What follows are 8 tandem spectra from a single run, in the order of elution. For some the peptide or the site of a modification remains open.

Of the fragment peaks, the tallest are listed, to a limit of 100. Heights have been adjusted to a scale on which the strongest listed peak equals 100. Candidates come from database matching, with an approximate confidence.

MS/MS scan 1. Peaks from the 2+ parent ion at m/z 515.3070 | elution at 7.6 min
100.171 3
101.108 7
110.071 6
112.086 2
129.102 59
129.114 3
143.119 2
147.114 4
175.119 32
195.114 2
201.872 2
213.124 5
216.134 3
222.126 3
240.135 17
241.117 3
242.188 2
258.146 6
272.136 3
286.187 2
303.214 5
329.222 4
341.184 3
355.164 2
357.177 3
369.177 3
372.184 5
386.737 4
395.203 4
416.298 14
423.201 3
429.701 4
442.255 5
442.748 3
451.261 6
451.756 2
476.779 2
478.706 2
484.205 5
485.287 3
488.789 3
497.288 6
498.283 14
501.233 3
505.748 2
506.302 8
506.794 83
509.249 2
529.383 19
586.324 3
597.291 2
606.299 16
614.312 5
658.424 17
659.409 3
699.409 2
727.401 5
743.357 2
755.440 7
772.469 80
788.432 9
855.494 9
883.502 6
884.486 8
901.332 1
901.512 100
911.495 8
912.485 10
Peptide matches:
1. KENEILKR (confidence 0.99)
Explained intensity: 71%; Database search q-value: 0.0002
Fragment ions: a1 (101.108) | imm(R-NH3) (112.086) | imm(R) (129.114) | y1 (175.119) | b2-H2O (240.135) | b2-NH3 (241.117) | LK internal (242.188) | b2 (258.146) | y2-NH3 (286.187) | y2 (303.214) | b3-NH3 (355.164) | NEI internal (357.177) | b3 (372.184) | y6^2+ (386.737) | y3 (416.298) | y7-H2O^2+ (442.255) | y7-NH3^2+ (442.748) | y7^2+ (451.261) | b4-NH3 (484.205) | b4 (501.233) | prec-H2O^2+ (506.302) | prec-NH3^2+ (506.794) | y4 (529.383) | a5 (586.324) | b5-NH3 (597.291) | b5 (614.312) | y5 (658.424) | a6 (699.409) | b6 (727.401) | y6-NH3 (755.440) | y6 (772.469) | b7 (855.494) | y7-H2O (883.502) | y7-NH3 (884.486) | y7 (901.512)

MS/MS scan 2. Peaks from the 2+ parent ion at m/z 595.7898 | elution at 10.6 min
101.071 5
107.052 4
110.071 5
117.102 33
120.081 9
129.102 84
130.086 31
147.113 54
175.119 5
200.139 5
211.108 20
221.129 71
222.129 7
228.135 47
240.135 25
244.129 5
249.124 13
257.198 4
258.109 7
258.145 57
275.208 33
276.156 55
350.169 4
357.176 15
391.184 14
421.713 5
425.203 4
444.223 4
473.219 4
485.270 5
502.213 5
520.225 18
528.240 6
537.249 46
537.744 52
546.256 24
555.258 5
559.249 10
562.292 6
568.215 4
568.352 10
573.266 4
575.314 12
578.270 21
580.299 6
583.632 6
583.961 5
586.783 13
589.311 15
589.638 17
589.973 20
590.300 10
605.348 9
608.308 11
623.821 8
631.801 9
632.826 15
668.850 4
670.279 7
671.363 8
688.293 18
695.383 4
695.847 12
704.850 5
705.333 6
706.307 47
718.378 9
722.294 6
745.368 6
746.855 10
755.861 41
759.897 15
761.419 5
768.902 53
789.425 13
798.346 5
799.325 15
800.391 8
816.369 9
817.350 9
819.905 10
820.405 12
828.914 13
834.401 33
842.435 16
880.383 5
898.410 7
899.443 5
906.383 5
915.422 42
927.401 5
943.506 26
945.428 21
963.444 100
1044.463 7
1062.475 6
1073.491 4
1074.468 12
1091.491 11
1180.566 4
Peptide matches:
1. VQEKWEDEK (confidence 0.99)
Explained intensity: 53%; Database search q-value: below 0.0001
Fragment ions: imm(Q) (101.071) | y1-H2O (129.102) | y1-NH3 (130.086) | y1 (147.113) | a2 (200.139) | b2-NH3 (211.108) | b2 (228.135) | QE internal (258.109) | y2-H2O (258.145) | y2 (276.156) | b3 (357.176) | y3 (391.184) | EKW internal (444.223) | y7-H2O^2+ (473.219) | b4 (485.270) | y4-H2O (502.213) | y4 (520.225) | y8-H2O^2+ (537.249) | y8-NH3^2+ (537.744) | y8^2+ (546.256) | KWED internal (559.249) | EKWE internal (573.266) | prec-H2O^2+ (586.783) | y5-H2O (688.293) | y5 (706.307) | b6 (800.391) | y6 (834.401) | b7 (915.422) | y7-H2O (945.428) | y7 (963.444) | b8 (1044.463) | y8-H2O (1073.491) | y8-NH3 (1074.468) | y8 (1091.491)

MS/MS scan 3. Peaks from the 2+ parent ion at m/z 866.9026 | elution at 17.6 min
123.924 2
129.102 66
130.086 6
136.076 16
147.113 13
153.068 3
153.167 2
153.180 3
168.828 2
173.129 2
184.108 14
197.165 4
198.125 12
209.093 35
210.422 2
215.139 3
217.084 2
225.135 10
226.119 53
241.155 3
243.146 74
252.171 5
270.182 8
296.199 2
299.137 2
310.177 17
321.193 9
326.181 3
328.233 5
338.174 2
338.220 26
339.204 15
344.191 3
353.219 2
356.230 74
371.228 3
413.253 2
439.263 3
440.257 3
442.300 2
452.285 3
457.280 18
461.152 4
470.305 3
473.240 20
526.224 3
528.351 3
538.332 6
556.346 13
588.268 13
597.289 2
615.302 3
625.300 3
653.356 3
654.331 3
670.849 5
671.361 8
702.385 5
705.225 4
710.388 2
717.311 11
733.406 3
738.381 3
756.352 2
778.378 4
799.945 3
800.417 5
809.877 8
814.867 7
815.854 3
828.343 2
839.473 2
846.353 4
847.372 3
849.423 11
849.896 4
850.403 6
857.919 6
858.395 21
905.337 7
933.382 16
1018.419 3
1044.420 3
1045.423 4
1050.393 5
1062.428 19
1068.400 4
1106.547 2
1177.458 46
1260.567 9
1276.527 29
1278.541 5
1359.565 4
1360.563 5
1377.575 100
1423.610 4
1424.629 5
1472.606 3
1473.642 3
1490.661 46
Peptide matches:
1. NKITVDESEEDYYK (confidence 0.99)
Explained intensity: 74%; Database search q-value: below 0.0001
Fragment ions: y1-H2O (129.102) | y1-NH3 (130.086) | imm(Y) (136.076) | y1 (147.113) | IT internal (215.139) | ES internal (217.084) | b2-H2O (225.135) | b2-NH3 (226.119) | b2 (243.146) | y2 (310.177) | a3 (328.233) | b3-H2O (338.220) | b3-NH3 (339.204) | b3 (356.230) | b4-H2O (439.263) | b4 (457.280) | DESE internal (461.152) | y3 (473.240) | a5 (528.351) | b5-H2O (538.332) | b5 (556.346) | y4 (588.268) | y5 (717.311) | b7 (800.417) | y13^2+ (809.877) | y6-H2O (828.343) | y6 (846.353) | prec-NH3^2+ (858.395) | y7 (933.382) | y8-H2O (1044.420) | y8 (1062.428) | y9 (1177.458) | b11 (1260.567) | y10 (1276.527) | y11-H2O (1359.565) | y11-H2O iso1 (1360.563) | y11 (1377.575) | y12-NH3 (1473.642) | y12 (1490.661)

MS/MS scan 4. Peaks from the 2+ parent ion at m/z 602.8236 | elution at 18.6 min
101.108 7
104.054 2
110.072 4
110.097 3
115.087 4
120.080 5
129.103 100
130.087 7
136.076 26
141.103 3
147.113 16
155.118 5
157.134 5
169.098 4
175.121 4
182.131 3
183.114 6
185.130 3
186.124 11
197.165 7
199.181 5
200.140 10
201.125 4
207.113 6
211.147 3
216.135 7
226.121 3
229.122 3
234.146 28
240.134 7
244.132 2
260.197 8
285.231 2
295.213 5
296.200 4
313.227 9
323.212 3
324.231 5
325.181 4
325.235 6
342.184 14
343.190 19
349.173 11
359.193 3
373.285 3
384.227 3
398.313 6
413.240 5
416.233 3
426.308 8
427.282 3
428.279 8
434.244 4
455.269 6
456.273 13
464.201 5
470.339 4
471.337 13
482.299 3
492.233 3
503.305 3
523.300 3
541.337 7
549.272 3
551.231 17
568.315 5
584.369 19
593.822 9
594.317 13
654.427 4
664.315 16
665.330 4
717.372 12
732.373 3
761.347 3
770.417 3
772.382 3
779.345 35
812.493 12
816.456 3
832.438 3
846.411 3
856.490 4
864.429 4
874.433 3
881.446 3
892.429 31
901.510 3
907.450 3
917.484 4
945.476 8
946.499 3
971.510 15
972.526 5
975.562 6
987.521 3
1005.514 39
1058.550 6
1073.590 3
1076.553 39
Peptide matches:
1. KALIDISDDSK (confidence 0.90)
Explained intensity: 57%; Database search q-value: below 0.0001
Fragment ions: a1 (101.108) | y1-H2O (129.103) | y1-NH3 (130.087) | y1 (147.113) | AL-CO internal (157.134) | b2-H2O (182.131) | b2-NH3 (183.114) | AL internal (185.130) | b2 (200.140) | IS internal (201.125) | y2-H2O (216.135) | y2 (234.146) | a3 (285.231) | b3-H2O (295.213) | b3-NH3 (296.200) | b3 (313.227) | y3 (349.173) | a4 (398.313) | ALID internal (413.240) | b4 (426.308) | y4 (464.201) | b5 (541.337) | y5 (551.231) | prec-H2O^2+ (593.822) | prec-NH3^2+ (594.317) | b6 (654.427) | y6 (664.315) | y7 (779.345) | b8 (856.490) | y8 (892.429) | b9 (971.510) | y9 (1005.514) | b10 (1058.550) | y10 (1076.553)

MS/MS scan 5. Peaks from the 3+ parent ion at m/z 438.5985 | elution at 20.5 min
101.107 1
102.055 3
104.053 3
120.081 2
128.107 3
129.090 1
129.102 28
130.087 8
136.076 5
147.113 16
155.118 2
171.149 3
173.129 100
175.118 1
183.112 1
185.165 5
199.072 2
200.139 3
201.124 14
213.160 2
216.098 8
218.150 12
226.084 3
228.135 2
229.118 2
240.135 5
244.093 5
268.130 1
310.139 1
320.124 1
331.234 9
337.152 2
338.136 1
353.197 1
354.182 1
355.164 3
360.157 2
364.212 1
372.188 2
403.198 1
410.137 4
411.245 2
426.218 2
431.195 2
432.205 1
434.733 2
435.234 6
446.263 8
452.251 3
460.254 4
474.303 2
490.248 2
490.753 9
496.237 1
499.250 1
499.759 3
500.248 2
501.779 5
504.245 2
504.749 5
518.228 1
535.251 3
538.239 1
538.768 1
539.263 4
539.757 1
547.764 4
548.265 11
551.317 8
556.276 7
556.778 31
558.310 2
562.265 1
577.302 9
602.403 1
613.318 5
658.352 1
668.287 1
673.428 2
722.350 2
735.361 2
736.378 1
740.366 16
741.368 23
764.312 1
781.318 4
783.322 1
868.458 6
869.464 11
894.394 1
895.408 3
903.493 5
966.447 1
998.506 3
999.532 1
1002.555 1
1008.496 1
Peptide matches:
1. VIVVDDAKVISR (confidence 0.90)
Explained intensity: 7%; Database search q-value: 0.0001
Fragment ions: imm(K) (101.107) | y1 (175.118) | a2 (185.165) | b2 (213.160) | y8^2+ (452.251) | y4 (474.303) | y9^2+ (501.779) | y10^2+ (551.317) | y5 (602.403) | y6 (673.428) | y8 (903.493) | y9 (1002.555)
Probably co-isolated: SLNEKYMDLAK/3 at m/z 437.89, with y1 (147.113) | b2 (201.124) | y2 (218.150) | y3 (331.234) | y4 (446.263) | y5 (577.302) | y6 (740.366) | y7 (868.458)

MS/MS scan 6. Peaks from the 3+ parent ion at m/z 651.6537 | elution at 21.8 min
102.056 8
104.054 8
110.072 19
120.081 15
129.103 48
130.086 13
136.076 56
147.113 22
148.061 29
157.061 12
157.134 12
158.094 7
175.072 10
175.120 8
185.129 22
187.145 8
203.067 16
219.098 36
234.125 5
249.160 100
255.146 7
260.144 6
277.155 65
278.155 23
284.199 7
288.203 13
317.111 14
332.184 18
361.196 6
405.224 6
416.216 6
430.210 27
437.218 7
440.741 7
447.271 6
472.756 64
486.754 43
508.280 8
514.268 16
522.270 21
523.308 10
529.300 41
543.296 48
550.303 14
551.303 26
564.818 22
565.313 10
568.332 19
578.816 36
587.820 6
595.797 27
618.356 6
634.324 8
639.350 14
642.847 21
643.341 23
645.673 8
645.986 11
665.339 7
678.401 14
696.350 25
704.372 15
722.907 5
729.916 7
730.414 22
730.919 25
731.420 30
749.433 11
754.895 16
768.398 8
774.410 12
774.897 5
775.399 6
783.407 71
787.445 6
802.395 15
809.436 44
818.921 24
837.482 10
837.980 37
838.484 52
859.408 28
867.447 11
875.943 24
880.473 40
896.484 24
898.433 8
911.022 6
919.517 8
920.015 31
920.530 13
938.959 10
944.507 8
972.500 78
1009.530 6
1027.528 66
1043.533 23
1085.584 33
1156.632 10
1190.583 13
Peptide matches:
1. SDNAGTEEIKRTEMIMK (confidence 0.99)
Explained intensity: 18%; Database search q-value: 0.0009
Fragment ions: imm(E) (102.056) | imm(M) (104.054) | y1-H2O (129.103) | y1-NH3 (130.086) | y1 (147.113) | a2 (175.072) | b2 (203.067) | y2-H2O (260.144) | y2 (278.155) | b3 (317.111) | y4 (522.270) | prec-NH3^3+ (645.986) | y11^2+ (704.372) | y12^2+ (754.895) | y13-H2O^2+ (774.410) | y13-NH3^2+ (774.897) | y13-NH3^2+ iso1 (775.399) | y13^2+ (783.407) | y14^2+ (818.921) | y15-NH3^2+ (867.447) | y15^2+ (875.943)
Probably co-isolated: LYMKEHGILAE/2 at m/z 652.34, with y1 (148.061) | y2 (219.098) | b2 (277.155) | y3 (332.184) | y6 (639.350) | b6 (802.395) | y8 (896.484) | b8 (972.500) | y9 (1027.528) | b9 (1085.584) | y10 (1190.583)

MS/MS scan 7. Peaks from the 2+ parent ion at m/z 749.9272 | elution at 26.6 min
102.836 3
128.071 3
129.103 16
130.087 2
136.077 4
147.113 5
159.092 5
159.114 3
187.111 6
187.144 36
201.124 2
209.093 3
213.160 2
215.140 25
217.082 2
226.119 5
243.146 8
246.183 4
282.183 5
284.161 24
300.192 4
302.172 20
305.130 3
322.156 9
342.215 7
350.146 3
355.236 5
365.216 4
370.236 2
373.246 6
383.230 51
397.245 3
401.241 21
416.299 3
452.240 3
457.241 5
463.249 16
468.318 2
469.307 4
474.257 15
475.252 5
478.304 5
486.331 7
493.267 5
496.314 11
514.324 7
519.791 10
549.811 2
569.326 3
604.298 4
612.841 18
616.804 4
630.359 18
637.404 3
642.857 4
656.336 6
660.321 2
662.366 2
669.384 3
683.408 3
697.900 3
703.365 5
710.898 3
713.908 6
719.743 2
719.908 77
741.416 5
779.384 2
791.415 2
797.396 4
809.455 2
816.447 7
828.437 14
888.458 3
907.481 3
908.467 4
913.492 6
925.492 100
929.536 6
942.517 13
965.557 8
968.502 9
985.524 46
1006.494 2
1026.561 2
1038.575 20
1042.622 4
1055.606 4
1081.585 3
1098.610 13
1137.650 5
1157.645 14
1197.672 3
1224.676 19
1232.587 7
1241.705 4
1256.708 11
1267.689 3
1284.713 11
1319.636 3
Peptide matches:
1. NKVDILLVEGGDVK (confidence 0.90)
Explained intensity: 12%; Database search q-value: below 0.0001
Fragment ions: y1-H2O (129.103) | y1-NH3 (130.087) | y1 (147.113) | b2-NH3 (226.119) | b2 (243.146) | y2 (246.183) | b3 (342.215) | b4 (457.241) | y5 (475.252) | y6 (604.298) | b6 (683.408) | y7 (703.365) | prec-NH3^2+ (741.416) | y8 (816.447) | y9 (929.536) | y10 (1042.622) | y11 (1157.645) | y12 (1256.708)

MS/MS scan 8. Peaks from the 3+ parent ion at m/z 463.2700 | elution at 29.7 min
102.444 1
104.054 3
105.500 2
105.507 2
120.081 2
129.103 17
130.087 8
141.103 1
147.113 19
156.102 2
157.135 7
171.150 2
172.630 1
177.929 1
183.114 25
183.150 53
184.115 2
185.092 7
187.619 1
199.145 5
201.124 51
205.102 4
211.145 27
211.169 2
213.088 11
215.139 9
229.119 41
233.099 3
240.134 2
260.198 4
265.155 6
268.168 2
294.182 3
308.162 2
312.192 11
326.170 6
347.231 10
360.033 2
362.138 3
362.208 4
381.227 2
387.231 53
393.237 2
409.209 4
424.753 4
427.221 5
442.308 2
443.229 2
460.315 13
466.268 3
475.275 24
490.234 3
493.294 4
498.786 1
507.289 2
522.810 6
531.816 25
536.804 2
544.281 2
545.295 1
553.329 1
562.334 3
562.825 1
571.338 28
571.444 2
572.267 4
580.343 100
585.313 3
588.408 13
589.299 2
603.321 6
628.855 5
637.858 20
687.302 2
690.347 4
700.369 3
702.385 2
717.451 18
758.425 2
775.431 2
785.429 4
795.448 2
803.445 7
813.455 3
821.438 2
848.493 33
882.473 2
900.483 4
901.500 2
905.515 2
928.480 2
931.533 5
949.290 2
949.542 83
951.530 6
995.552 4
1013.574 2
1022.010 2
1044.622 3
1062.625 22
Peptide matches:
1. IDPLTMEKLSLK (confidence 0.50)
2. IDPLTMEKLSIK (confidence 0.50)
Fragment ions (first sequence): imm(M) (104.054) | y1-H2O (129.103) | y1-NH3 (130.087) | y1 (147.113) | PL-CO internal (183.150) | DP-CO internal (185.092) | a2 (201.124) | PL internal (211.145) | DP internal (213.088) | LT internal (215.139) | b2 (229.119) | y2 (260.198) | PLT-H2O internal (294.182) | b3-H2O (308.162) | PLT internal (312.192) | b3 (326.170) | y3 (347.231) | TME internal (362.138) | y10^3+ (387.231) | y7^2+ (424.753) | DPLT internal (427.221) | y4-H2O (442.308) | y4 (460.315) | y8-H2O^2+ (466.268) | y8^2+ (475.275) | TMEK internal (490.234) | y9-H2O^2+ (522.810) | y9^2+ (531.816) | y10-H2O^2+ (571.338) | y10^2+ (580.343) | y5 (588.408) | y11-H2O^2+ (628.855) | y11^2+ (637.858) | PLTMEK internal (700.369) | y6 (717.451) | y7 (848.493) | a8 (900.483) | b8 (928.480) | y8-H2O (931.533) | y8 (949.542) | y9-H2O (1044.622) | y9 (1062.625)

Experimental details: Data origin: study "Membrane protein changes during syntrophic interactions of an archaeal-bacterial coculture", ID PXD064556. The study covers Nitratidesulfovibrio vulgaris str. Hildenborough and Methanococcus maripaludis S2. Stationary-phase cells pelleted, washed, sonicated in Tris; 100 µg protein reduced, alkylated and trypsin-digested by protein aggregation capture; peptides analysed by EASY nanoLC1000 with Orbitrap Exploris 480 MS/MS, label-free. Sample details: treatment: monoculture; material: whole cells; medium: CCMA medium, anaerobic, 37 °C; time: stationary phase. Protease for the digest: trypsin. Recorded with HCD fragmentation (instrument: Orbitrap Exploris 480).